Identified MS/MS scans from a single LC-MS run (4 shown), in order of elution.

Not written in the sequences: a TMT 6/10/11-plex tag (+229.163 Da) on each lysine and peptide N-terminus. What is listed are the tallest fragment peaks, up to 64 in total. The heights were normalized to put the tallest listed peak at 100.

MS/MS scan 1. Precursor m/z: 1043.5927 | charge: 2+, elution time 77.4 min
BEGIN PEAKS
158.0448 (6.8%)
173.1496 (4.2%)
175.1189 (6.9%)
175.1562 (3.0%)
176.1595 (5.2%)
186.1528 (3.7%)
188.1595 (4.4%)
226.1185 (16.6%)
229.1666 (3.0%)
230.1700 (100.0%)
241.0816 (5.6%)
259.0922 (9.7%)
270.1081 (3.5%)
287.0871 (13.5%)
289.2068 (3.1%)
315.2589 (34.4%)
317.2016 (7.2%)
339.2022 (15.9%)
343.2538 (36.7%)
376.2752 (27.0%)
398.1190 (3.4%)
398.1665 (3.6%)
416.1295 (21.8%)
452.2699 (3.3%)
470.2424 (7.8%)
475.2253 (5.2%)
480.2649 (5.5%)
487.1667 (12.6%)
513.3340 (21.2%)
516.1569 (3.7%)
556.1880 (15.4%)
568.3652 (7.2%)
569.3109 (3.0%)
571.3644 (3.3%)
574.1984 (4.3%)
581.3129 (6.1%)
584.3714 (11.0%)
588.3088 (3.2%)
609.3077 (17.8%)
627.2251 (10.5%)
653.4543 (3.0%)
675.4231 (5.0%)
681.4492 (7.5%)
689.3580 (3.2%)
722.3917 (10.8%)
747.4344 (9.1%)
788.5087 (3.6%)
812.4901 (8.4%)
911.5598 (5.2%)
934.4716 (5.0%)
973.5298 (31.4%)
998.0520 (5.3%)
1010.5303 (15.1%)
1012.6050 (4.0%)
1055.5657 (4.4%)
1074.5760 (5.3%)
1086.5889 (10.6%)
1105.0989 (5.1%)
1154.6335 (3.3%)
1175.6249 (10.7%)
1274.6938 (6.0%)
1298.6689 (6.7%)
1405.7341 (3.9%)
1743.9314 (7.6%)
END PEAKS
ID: IPQLMVTTPEYAHK
Assignment confidence: high, 99%
Precursor mass error: +0.5 ppm
Neutral mass: 2085.171 Da
Annotated peaks:
BEGIN PEAKS
158.0448 (6.8%) [n/a]
173.1496 (4.2%) [n/a]
175.1189 (6.9%) [n/a]
175.1562 (3.0%) [n/a]
176.1595 (5.2%) [n/a]
186.1528 (3.7%) [n/a]
188.1595 (4.4%) [n/a]
226.1185 (16.6%) [n/a]
229.1666 (3.0%) [n/a]
230.1700 (100.0%) [intact tag]
241.0816 (5.6%) [n/a]
259.0922 (9.7%) [n/a]
270.1081 (3.5%) [n/a]
287.0871 (13.5%) [n/a]
289.2068 (3.1%) [n/a]
315.2589 (34.4%) [a1]
317.2016 (7.2%) [n/a]
339.2022 (15.9%) [internal PQL]
343.2538 (36.7%) [b1]
376.2752 (27.0%) [y1]
398.1190 (3.4%) [n/a]
398.1665 (3.6%) [n/a]
416.1295 (21.8%) [n/a]
452.2699 (3.3%) [n/a]
470.2424 (7.8%) [internal PQLM]
475.2253 (5.2%) [n/a]
480.2649 (5.5%) [n/a]
487.1667 (12.6%) [n/a]
513.3340 (21.2%) [y2]
516.1569 (3.7%) [n/a]
556.1880 (15.4%) [n/a]
568.3652 (7.2%) [b3]
569.3109 (3.0%) [internal PQLMV]
571.3644 (3.3%) [n/a]
574.1984 (4.3%) [n/a]
581.3129 (6.1%) [n/a]
584.3714 (11.0%) [y3]
588.3088 (3.2%) [n/a]
609.3077 (17.8%) [n/a]
627.2251 (10.5%) [n/a]
653.4543 (3.0%) [a4]
675.4231 (5.0%) [n/a]
681.4492 (7.5%) [b4]
689.3580 (3.2%) [n/a]
722.3917 (10.8%) [n/a]
747.4344 (9.1%) [y4]
788.5087 (3.6%) [n/a]
812.4901 (8.4%) [b5]
911.5598 (5.2%) [b6]
934.4716 (5.0%) [n/a]
973.5298 (31.4%) [y6]
998.0520 (5.3%) [n/a]
1010.5303 (15.1%) [n/a]
1012.6050 (4.0%) [b7]
1055.5657 (4.4%) [n/a]
1074.5760 (5.3%) [y7]
1086.5889 (10.6%) [n/a]
1105.0989 (5.1%) [n/a]
1154.6335 (3.3%) [n/a]
1175.6249 (10.7%) [y8]
1274.6938 (6.0%) [y9]
1298.6689 (6.7%) [n/a]
1405.7341 (3.9%) [y10]
1743.9314 (7.6%) [y13]
END PEAKS

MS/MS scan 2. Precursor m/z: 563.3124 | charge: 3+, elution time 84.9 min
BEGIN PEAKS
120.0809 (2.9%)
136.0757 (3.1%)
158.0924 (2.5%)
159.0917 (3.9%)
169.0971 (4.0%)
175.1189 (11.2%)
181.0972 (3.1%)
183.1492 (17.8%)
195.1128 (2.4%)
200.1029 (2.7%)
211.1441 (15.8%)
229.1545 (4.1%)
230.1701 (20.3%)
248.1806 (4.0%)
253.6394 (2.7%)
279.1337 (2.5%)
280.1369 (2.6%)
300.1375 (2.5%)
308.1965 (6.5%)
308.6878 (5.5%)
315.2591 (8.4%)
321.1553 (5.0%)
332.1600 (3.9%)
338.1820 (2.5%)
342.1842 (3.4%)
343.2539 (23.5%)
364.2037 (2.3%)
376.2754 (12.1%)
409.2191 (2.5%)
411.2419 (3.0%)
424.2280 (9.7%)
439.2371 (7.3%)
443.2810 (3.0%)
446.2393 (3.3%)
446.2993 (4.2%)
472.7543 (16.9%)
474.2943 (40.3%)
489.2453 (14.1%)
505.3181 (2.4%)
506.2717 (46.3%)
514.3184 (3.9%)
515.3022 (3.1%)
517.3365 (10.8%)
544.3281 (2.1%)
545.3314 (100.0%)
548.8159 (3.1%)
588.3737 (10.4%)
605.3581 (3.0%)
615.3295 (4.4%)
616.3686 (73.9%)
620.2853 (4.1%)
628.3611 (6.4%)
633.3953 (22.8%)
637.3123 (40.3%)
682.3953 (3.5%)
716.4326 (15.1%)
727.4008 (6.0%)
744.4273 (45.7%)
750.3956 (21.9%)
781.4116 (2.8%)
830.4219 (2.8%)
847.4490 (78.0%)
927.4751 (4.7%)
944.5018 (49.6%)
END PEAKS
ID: LMAAQPPIMPAYR
Assignment confidence: high, 99%
Precursor mass error: +0.1 ppm
Neutral mass: 1686.915 Da
Annotated peaks:
BEGIN PEAKS
120.0809 (2.9%) [n/a]
136.0757 (3.1%) [imm. Y]
158.0924 (2.5%) [y1-NH3]
159.0917 (3.9%) [n/a]
169.0971 (4.0%) [internal PA]
175.1189 (11.2%) [y1]
181.0972 (3.1%) [n/a]
183.1492 (17.8%) [internal PI-CO]
195.1128 (2.4%) [internal PP]
200.1029 (2.7%) [internal AQ]
211.1441 (15.8%) [internal PI]
229.1545 (4.1%) [n/a]
230.1701 (20.3%) [intact tag]
248.1806 (4.0%) [n/a]
253.6394 (2.7%) [y4^2+]
279.1337 (2.5%) [n/a]
280.1369 (2.6%) [n/a]
300.1375 (2.5%) [internal MPA]
308.1965 (6.5%) [internal PPI]
308.6878 (5.5%) [n/a]
315.2591 (8.4%) [a1]
321.1553 (5.0%) [y2-NH3]
332.1600 (3.9%) [internal PAY]
338.1820 (2.5%) [y2]
342.1842 (3.4%) [internal PIM]
343.2539 (23.5%) [b1]
364.2037 (2.3%) [n/a]
376.2754 (12.1%) [n/a]
409.2191 (2.5%) [y3]
411.2419 (3.0%) [n/a]
424.2280 (9.7%) [y7^2+]
439.2371 (7.3%) [internal PPIM]
443.2810 (3.0%) [n/a]
446.2393 (3.3%) [n/a]
446.2993 (4.2%) [a2]
472.7543 (16.9%) [y8^2+]
474.2943 (40.3%) [b2]
489.2453 (14.1%) [y4-NH3]
505.3181 (2.4%) [n/a]
506.2717 (46.3%) [y4]
514.3184 (3.9%) [n/a]
515.3022 (3.1%) [n/a]
517.3365 (10.8%) [a3]
544.3281 (2.1%) [n/a]
545.3314 (100.0%) [b3]
548.8159 (3.1%) [n/a]
588.3737 (10.4%) [a4]
605.3581 (3.0%) [n/a]
615.3295 (4.4%) [n/a]
616.3686 (73.9%) [b4]
620.2853 (4.1%) [y5-NH3]
628.3611 (6.4%) [n/a]
633.3953 (22.8%) [n/a]
637.3123 (40.3%) [y5]
682.3953 (3.5%) [n/a]
716.4326 (15.1%) [a5]
727.4008 (6.0%) [b5-NH3]
744.4273 (45.7%) [b5]
750.3956 (21.9%) [y6]
781.4116 (2.8%) [n/a]
830.4219 (2.8%) [y7-NH3]
847.4490 (78.0%) [y7]
927.4751 (4.7%) [y8-NH3]
944.5018 (49.6%) [y8]
END PEAKS

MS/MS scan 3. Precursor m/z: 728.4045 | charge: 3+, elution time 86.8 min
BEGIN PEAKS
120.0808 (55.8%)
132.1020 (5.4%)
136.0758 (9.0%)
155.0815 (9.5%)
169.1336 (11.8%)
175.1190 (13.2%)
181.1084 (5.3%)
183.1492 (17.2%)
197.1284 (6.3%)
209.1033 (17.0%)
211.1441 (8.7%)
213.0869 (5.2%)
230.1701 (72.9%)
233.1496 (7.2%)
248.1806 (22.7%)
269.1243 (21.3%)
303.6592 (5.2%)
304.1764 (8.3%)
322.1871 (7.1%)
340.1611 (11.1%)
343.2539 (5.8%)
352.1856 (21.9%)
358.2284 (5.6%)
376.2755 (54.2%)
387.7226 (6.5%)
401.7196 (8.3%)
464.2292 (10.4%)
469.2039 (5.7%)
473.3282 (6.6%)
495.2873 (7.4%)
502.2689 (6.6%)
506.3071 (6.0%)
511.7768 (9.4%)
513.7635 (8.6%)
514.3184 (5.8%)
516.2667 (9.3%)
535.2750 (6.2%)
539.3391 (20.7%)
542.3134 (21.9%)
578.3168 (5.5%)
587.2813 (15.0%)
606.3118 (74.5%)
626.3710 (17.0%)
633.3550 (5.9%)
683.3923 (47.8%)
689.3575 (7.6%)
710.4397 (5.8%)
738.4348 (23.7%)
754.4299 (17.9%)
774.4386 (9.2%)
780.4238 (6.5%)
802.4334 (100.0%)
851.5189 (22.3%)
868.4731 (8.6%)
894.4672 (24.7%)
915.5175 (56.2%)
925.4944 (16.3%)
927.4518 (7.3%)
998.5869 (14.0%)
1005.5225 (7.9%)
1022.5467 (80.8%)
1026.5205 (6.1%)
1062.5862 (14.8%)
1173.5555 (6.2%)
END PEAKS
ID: M(+15.99)TGAPVIFVPGNAGSYK
Assignment confidence: high, 99%
Precursor mass error: +2.5 ppm
Neutral mass: 2182.192 Da
Annotated peaks:
BEGIN PEAKS
120.0808 (55.8%) [imm. F]
132.1020 (5.4%) [n/a]
136.0758 (9.0%) [imm. Y]
155.0815 (9.5%) [internal PG]
169.1336 (11.8%) [internal PV-CO]
175.1190 (13.2%) [n/a]
181.1084 (5.3%) [n/a]
183.1492 (17.2%) [n/a]
197.1284 (6.3%) [internal PV]
209.1033 (17.0%) [n/a]
211.1441 (8.7%) [n/a]
213.0869 (5.2%) [n/a]
230.1701 (72.9%) [intact tag]
233.1496 (7.2%) [n/a]
248.1806 (22.7%) [n/a]
269.1243 (21.3%) [internal PGN]
303.6592 (5.2%) [n/a]
304.1764 (8.3%) [n/a]
322.1871 (7.1%) [n/a]
340.1611 (11.1%) [internal PGNA]
343.2539 (5.8%) [n/a]
352.1856 (21.9%) [n/a]
358.2284 (5.6%) [n/a]
376.2755 (54.2%) [y1]
387.7226 (6.5%) [n/a]
401.7196 (8.3%) [n/a]
464.2292 (10.4%) [n/a]
469.2039 (5.7%) [n/a]
473.3282 (6.6%) [n/a]
495.2873 (7.4%) [n/a]
502.2689 (6.6%) [n/a]
506.3071 (6.0%) [n/a]
511.7768 (9.4%) [y8^2+]
513.7635 (8.6%) [n/a]
514.3184 (5.8%) [n/a]
516.2667 (9.3%) [n/a]
535.2750 (6.2%) [b3]
539.3391 (20.7%) [y2]
542.3134 (21.9%) [b4-CH4SO]
578.3168 (5.5%) [a4]
587.2813 (15.0%) [n/a]
606.3118 (74.5%) [b4]
626.3710 (17.0%) [y3]
633.3550 (5.9%) [n/a]
683.3923 (47.8%) [y4]
689.3575 (7.6%) [n/a]
710.4397 (5.8%) [n/a]
738.4348 (23.7%) [b6-CH4SO]
754.4299 (17.9%) [y5]
774.4386 (9.2%) [a6]
780.4238 (6.5%) [n/a]
802.4334 (100.0%) [b6]
851.5189 (22.3%) [b7-CH4SO]
868.4731 (8.6%) [y6]
894.4672 (24.7%) [n/a]
915.5175 (56.2%) [b7]
925.4944 (16.3%) [y7]
927.4518 (7.3%) [n/a]
998.5869 (14.0%) [b8-CH4SO]
1005.5225 (7.9%) [y8-NH3]
1022.5467 (80.8%) [y8]
1026.5205 (6.1%) [n/a]
1062.5862 (14.8%) [b8]
1173.5555 (6.2%) [n/a]
END PEAKS

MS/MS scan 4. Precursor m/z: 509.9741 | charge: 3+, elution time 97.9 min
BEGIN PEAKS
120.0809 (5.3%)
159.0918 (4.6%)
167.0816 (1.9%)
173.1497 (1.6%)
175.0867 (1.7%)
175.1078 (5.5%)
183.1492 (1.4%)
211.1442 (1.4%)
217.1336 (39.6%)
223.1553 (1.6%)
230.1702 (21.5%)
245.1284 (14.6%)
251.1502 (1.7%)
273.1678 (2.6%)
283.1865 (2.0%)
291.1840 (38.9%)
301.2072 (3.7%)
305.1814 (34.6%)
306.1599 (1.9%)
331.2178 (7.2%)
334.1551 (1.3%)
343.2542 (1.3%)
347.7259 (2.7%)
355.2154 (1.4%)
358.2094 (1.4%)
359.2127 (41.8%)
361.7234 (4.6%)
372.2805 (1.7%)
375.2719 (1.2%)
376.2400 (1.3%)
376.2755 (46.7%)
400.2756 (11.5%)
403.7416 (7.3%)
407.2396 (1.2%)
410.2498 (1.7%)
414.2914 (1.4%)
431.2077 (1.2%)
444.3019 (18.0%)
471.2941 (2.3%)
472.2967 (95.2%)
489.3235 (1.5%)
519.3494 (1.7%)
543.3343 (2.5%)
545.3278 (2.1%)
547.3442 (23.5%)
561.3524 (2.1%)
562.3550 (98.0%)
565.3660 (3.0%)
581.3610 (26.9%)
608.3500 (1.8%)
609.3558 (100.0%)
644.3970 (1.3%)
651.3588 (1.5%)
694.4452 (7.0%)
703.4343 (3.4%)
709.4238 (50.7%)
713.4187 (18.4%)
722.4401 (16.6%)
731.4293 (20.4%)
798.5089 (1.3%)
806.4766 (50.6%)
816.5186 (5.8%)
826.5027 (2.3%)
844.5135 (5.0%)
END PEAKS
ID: EIHLPFWK
Assignment confidence: high, 99%
Precursor mass error: -0.7 ppm
Neutral mass: 1526.900 Da
Annotated peaks:
BEGIN PEAKS
120.0809 (5.3%) [imm. F]
159.0918 (4.6%) [imm. W]
167.0816 (1.9%) [n/a]
173.1497 (1.6%) [n/a]
175.0867 (1.7%) [n/a]
175.1078 (5.5%) [n/a]
183.1492 (1.4%) [internal LP-CO]
211.1442 (1.4%) [internal LP]
217.1336 (39.6%) [internal PF-CO]
223.1553 (1.6%) [internal IH-CO]
230.1702 (21.5%) [intact tag]
245.1284 (14.6%) [internal PF]
251.1502 (1.7%) [internal IH]
273.1678 (2.6%) [y2-NH3^2+]
283.1865 (2.0%) [n/a]
291.1840 (38.9%) [n/a]
301.2072 (3.7%) [n/a]
305.1814 (34.6%) [b3^2+]
306.1599 (1.9%) [internal FW-CO]
331.2178 (7.2%) [a1]
334.1551 (1.3%) [internal FW]
343.2542 (1.3%) [n/a]
347.7259 (2.7%) [n/a]
355.2154 (1.4%) [y3^2+]
358.2094 (1.4%) [internal LPF]
359.2127 (41.8%) [b1]
361.7234 (4.6%) [b4^2+]
372.2805 (1.7%) [n/a]
375.2719 (1.2%) [n/a]
376.2400 (1.3%) [n/a]
376.2755 (46.7%) [y1]
400.2756 (11.5%) [n/a]
403.7416 (7.3%) [y4^2+]
407.2396 (1.2%) [n/a]
410.2498 (1.7%) [b5^2+]
414.2914 (1.4%) [n/a]
431.2077 (1.2%) [internal PFW]
444.3019 (18.0%) [a2]
471.2941 (2.3%) [n/a]
472.2967 (95.2%) [b2]
489.3235 (1.5%) [n/a]
519.3494 (1.7%) [n/a]
543.3343 (2.5%) [n/a]
545.3278 (2.1%) [y2-NH3]
547.3442 (23.5%) [n/a]
561.3524 (2.1%) [n/a]
562.3550 (98.0%) [y2]
565.3660 (3.0%) [n/a]
581.3610 (26.9%) [a3]
608.3500 (1.8%) [n/a]
609.3558 (100.0%) [b3]
644.3970 (1.3%) [n/a]
651.3588 (1.5%) [n/a]
694.4452 (7.0%) [a4]
703.4343 (3.4%) [n/a]
709.4238 (50.7%) [y3]
713.4187 (18.4%) [n/a]
722.4401 (16.6%) [b4]
731.4293 (20.4%) [n/a]
798.5089 (1.3%) [n/a]
806.4766 (50.6%) [y4]
816.5186 (5.8%) [n/a]
826.5027 (2.3%) [n/a]
844.5135 (5.0%) [n/a]
END PEAKS

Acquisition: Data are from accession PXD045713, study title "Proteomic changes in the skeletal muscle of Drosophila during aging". Sampled organism(s): Drosophila melanogaster. Thoraces (50 per sample) homogenised in 8 M urea, LysC/trypsin digestion, TMT 10-plex labelling, pooled, basic pH reverse-phase fractionation, acidic pH C18 nanoLC-MS/MS on Orbitrap Fusion, data-dependent HCD. The sample: run type: fraction series; strain: w1118; material: thorax (skeletal muscle), male; mixed conditions: age 1 week and 8 weeks; fraction: 11. Protein cleavage by trypsin. The mass spectrometer used was Orbitrap Fusion, with HCD as the fragmentation method.